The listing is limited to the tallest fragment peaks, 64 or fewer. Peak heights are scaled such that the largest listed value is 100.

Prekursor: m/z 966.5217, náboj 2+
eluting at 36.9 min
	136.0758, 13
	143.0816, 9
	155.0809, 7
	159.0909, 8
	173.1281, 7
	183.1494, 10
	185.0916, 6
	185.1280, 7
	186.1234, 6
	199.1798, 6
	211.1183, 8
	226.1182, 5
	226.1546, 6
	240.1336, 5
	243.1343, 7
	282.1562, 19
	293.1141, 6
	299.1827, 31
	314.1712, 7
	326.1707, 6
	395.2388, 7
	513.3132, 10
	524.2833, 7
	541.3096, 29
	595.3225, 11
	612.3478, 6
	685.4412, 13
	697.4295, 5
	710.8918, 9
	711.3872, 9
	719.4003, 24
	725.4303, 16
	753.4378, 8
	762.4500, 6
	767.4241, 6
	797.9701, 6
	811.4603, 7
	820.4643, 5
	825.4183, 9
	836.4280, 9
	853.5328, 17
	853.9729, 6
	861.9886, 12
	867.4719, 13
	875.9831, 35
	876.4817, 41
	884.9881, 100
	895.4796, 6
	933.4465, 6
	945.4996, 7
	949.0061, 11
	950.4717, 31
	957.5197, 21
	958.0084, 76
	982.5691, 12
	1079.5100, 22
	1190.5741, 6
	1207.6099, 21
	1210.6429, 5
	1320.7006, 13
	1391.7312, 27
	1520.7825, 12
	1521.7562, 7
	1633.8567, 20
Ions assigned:
* 836.4280 = y8
* 950.4717 = y9
* 1079.5100 = y10
* 1207.6099 = y11
* 1320.7006 = y12
* 1391.7312 = y13
* 1520.7825 = y14
* 1633.8567 = y15
* 895.4796 = y16++
* 143.0816 = b2
* 299.1827 = b3
* 541.3096 = b5
* 612.3478 = b6
* 725.4303 = b7
* 853.5328 = b8
* 982.5691 = b9
* 719.4003 = b14++
* 811.4603 = b16++
* 875.9831 = b17++
* 293.1141 = y2-H2O
* 933.4465 = y9-NH3
* 1190.5741 = y11-NH3
* 282.1562 = b3-NH3
* 395.2388 = b4-NH3
* 524.2833 = b5-NH3
* 595.3225 = b6-NH3
* 710.8918 = b14-NH3++
* 767.4241 = b15-NH3++
* 867.4719 = b17-NH3++
* 513.3132 = a5
* 957.5197 = p-H2O++
* 958.0084 = p-NH3++
* 185.1280 = AL internal
* 243.1343 = LE internal
* 314.1712 = LEA internal
* 136.0758 = imm(Y)
* 711.3872 = b14-NH3++ 13C
* 876.4817 = b17++ 13C
Plausible peptides:
#1 AARLEALKENGGARLAEY (prob. 99%)
Modifications: none | Error: +3.3 ppm | Source protein: Apolipoprotein A-I (APOA1, P02647) | Species: Homo sapiens | Observed mass: 1931.029 Da | Order taken from the database: G11-R14, L15-A16

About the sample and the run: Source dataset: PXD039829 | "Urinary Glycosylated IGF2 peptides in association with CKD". The sample under study is from Homo sapiens. The peptides were measured without protease digestion.